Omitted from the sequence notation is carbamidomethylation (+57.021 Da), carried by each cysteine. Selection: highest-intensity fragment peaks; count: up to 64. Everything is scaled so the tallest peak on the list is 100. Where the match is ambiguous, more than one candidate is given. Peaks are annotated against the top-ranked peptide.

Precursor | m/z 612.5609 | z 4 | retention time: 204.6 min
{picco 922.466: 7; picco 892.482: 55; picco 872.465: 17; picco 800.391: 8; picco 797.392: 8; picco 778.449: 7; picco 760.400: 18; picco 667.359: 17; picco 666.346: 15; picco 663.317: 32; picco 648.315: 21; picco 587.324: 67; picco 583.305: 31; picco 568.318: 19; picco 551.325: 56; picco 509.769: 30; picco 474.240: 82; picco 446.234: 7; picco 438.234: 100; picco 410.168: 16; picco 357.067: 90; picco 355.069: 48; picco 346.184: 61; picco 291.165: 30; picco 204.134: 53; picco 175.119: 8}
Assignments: 204.13: y2 +GK, 291.17: y3 +S, 438.23: y4 +F, 551.33: y5 +I, 778.45: y8 +GGL, 892.48: y9 +N, 509.77: b9++, 583.31: b10++ +F, 663.32: b11++ +C
Proposed peptide: DLHDKNPVVFCVMNGGLIFSGK (probable, 90%)
PTMs: only the fixed ones
Elemental formula: C109H171N29O31S2
Theoretical neutral mass: 2446.2137 Da
Precursor error: +0.3 ppm
Backbone bonds with an ion: 9 of 21
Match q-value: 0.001
Measured neutral mass: 2446.214 Da
Residues the ladder does not order: D1-V9, V12-M13, G15-L17, G21-K22

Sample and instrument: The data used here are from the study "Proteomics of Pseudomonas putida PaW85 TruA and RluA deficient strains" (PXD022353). The biological source of the sample is Pseudomonas putida KT2440. Conditions of this sample: strain: PaW85 (KT2440 isogenic); material: whole cells; genotype: truA deletion; medium: M9 glucose + casamino acids; time: mid-log phase. Cleaved with trypsin. Instrument used: LTQ Orbitrap XL.